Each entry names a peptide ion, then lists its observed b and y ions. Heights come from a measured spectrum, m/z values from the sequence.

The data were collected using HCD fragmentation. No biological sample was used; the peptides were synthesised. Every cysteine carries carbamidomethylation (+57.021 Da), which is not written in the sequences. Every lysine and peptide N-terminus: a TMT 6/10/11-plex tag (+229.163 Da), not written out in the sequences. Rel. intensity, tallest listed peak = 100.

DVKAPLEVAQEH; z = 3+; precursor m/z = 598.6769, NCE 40
{156.077, 70} [y1]
{285.119, 6} [y2]
{345.197, 10} [b1]
{401.265, 9} [b3^2+]
{413.178, 1} [y3]
{436.784, 30} [b4^2+]
{444.266, 4} [b2]
{484.215, 2} [y4]
{485.310, 6} [b5^2+]
{541.852, 30} [b6^2+]
{606.374, 100} [b7^2+]
{655.908, 33} [b8^2+]
{691.426, 19} [b9^2+]
{755.456, 7} [b10^2+]
{801.523, 3} [b3]
{819.977, 2} [b11^2+]
{872.561, 3} [b4]
{1211.740, 2} [b7]

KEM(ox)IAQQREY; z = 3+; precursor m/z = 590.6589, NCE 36
{182.081, 22} [y1]
{294.218, 24} [b1^2+]
{311.124, 2} [y2]
{358.739, 100} [b2^2+]
{432.257, 37} [b3^2+]
{467.225, 10} [y3]
{488.799, 29} [b4^2+]
{524.317, 41} [b5^2+]
{587.428, 7} [b1]
{588.347, 41} [b6^2+]
{595.283, 20} [y4]
{652.376, 17} [b7^2+]
{723.342, 22} [y5]
{794.379, 59} [y6]
{907.463, 32} [y7]
{1054.499, 5} [y8]
{1183.541, 2} [y9]

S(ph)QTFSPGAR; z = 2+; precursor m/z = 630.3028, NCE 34
{175.119, 100} [y1]
{246.156, 6} [y2]
{303.178, 8} [y3]
{397.169, 42} [b1]
{400.230, 80} [y4]
{487.262, 44} [y5]
{634.331, 40} [y6]
{735.378, 31} [y7]
{773.343, 9} [b4]
{860.375, 13} [b5]
{863.437, 39} [y8]
{1085.487, 8} [b8]

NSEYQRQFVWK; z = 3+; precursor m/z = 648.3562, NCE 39
{344.213, 24} [b1]
{376.276, 78} [y1]
{431.245, 10} [b2]
{504.259, 22} [b6^2+]
{546.829, 11} [y6^2+]
{560.288, 79} [b3]
{562.355, 100} [y2]
{568.288, 9} [b7^2+]
{641.823, 16} [b8^2+]
{661.423, 32} [y3]
{691.357, 19} [b9^2+]
{692.390, 27} [y8^2+]
{723.351, 35} [b4]
{784.396, 11} [b10^2+]
{800.428, 13} [y10^2+]
{808.492, 18} [y4]
{851.410, 28} [b5]
{936.550, 13} [y5]

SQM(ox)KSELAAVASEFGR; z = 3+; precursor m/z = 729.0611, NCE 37
{175.119, 63} [y1]
{232.140, 9} [y2]
{317.202, 42} [b1]
{379.209, 100} [y3]
{445.261, 28} [b2]
{475.281, 7} [b4^2+]
{508.251, 7} [y4]
{518.797, 7} [b5^2+]
{583.318, 47} [b6^2+]
{595.283, 40} [y5]
{639.860, 28} [b7^2+]
{666.321, 60} [y6]
{675.379, 47} [b8^2+]
{710.897, 65} [b9^2+]
{760.431, 30} [b10^2+]
{765.389, 44} [y7]
{795.950, 21} [b11^2+]
{797.444, 37} [y13^2+]
{836.426, 60} [y8]
{839.466, 28} [b12^2+]
{907.463, 70} [y9]
{934.991, 7} [y15^2+]
{1006.032, 9} [b15^2+]
{1020.547, 58} [y10]
{1149.590, 23} [y11]
{1236.622, 30} [y12]

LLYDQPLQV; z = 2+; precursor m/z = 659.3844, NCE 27
{246.145, 21} [y2]
{343.254, 2} [b1]
{456.282, 13} [y4]
{456.338, 7} [b2]
{619.402, 7} [b3]
{734.429, 15} [b4]
{862.487, 100} [b5]
{959.540, 2} [b6]
{1072.624, 30} [b7]

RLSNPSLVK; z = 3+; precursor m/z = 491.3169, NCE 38
{193.639, 8} [b1^2+]
{250.181, 1} [b2^2+]
{293.697, 6} [b3^2+]
{350.719, 33} [b4^2+]
{376.276, 95} [y1]
{386.271, 6} [b1]
{386.760, 9} [y5^2+]
{399.245, 24} [b5^2+]
{442.761, 68} [b6^2+]
{475.344, 100} [y2]
{499.303, 30} [b7^2+]
{548.837, 12} [b8^2+]
{586.387, 6} [b3]
{588.428, 51} [y3]
{675.460, 30} [y4]
{700.430, 22} [b4]
{772.513, 20} [y5]
{884.515, 9} [b6]
{886.556, 2} [y6]
{997.599, 7} [b7]
{1096.668, 3} [b8]

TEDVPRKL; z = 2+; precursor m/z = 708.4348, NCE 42
{331.218, 14} [b1]
{371.760, 9} [y4^2+]
{421.295, 36} [y5^2+]
{460.260, 14} [b2]
{478.808, 5} [y6^2+]
{489.360, 19} [y2]
{575.287, 100} [b3]
{642.887, 6} [b7^2+]
{674.356, 26} [b4]
{742.514, 21} [y4]
{841.582, 57} [y5]
{956.609, 9} [y6]
{1085.652, 7} [y7]